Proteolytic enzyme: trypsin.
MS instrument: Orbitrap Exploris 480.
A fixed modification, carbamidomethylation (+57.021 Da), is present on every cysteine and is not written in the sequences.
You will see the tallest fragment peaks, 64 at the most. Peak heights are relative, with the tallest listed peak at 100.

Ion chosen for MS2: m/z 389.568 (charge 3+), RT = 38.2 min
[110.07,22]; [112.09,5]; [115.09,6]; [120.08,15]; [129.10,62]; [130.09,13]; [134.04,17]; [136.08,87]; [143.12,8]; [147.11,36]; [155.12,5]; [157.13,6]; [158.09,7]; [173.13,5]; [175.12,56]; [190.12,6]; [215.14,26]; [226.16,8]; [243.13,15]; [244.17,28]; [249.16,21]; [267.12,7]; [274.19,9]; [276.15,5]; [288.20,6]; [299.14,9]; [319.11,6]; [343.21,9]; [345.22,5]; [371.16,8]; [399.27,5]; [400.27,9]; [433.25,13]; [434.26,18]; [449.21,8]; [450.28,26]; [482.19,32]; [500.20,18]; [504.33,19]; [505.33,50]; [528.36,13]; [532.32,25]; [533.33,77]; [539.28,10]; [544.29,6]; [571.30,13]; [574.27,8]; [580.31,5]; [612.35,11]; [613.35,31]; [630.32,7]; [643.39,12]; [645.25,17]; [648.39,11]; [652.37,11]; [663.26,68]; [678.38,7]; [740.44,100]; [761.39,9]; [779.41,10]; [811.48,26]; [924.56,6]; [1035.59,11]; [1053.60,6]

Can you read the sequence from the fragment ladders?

The precursor ion (m/z 389.568, charge 3+) has a neutral mass of 1165.682 Da.

y ions read from the C-terminal end; the starting point is water plus a proton (19.018):
y1 147.11: +128.09 = K
y3 400.27: +253.16 = a gap that may be P + R (this step gives no order)
y4 528.36: +128.09 = K
y5 643.39: +115.03 = D
y6 740.44: +97.05 = P
y7 811.48: +71.04 = A
y8 924.56: +113.08 = L/I
y9 1053.60: +129.04 = E
How far from the last y ion to MH+? 113.09 = L/I

That gives LELAPDK<253.16>K; these steps do not settle the rest. L = Leu or Ile.

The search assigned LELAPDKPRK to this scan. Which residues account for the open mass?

PR weighs 253.154, for the gap of 253.16.
Calculated mass 1165.682 Da; observed 1165.682 Da.

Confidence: confident, 98%
Ion assignments: 740.44 -> y(6)+; 129.10 -> y(1)-H2O+; 147.11 -> y(1)+; 215.14 -> a(2)+; 811.48 -> y(7)+; 243.13 -> b(2)+; 130.09 -> y(1)-NH3+; 528.36 -> y(4)+; 643.39 -> y(5)+; 1035.59 -> y(9)-H2O+; 400.27 -> y(3)+; 924.56 -> y(8)+; 1053.60 -> y(9)+; 112.09 -> immonium R-NH3